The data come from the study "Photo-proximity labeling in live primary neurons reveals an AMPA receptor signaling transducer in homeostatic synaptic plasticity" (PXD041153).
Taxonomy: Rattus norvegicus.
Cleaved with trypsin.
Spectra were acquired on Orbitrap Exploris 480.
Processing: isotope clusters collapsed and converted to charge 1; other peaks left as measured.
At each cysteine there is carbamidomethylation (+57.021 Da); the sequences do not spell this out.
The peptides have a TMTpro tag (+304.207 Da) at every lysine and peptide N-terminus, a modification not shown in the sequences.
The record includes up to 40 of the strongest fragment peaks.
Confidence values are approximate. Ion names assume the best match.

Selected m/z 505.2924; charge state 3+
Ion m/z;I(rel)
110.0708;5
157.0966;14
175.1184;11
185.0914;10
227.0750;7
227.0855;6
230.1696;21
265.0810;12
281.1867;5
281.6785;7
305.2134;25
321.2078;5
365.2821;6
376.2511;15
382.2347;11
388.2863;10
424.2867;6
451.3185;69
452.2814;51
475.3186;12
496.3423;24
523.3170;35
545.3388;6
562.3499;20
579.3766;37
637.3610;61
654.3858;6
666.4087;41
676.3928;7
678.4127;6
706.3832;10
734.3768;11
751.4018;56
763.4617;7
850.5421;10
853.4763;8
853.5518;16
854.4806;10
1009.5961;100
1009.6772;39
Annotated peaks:
- y1, 451.3185
- y2, 579.3766
- y3, 666.4087
- y4, 763.4617
- y4++, 382.2347
- b1, 452.2814
- b2, 523.3170
- b3, 637.3610
- b4, 751.4018
- y2-NH3, 562.3499
- y2-NH3++, 281.6785
- b4-NH3, 734.3768
- a1, 424.2867
- internal PS-CO, 157.0966
- internal PS, 185.0914
- intact tag, 305.2134
Possible sequences:
1. FANNPSQK: 99%
Formula: C55[13C]14H110N14[15N]4O19 | Monoisotopic mass: 1512.8546 Da | Precursor mass error: +0.5 ppm | Share of listed intensity explained: 56% | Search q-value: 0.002 | Residues the ladder does not order: none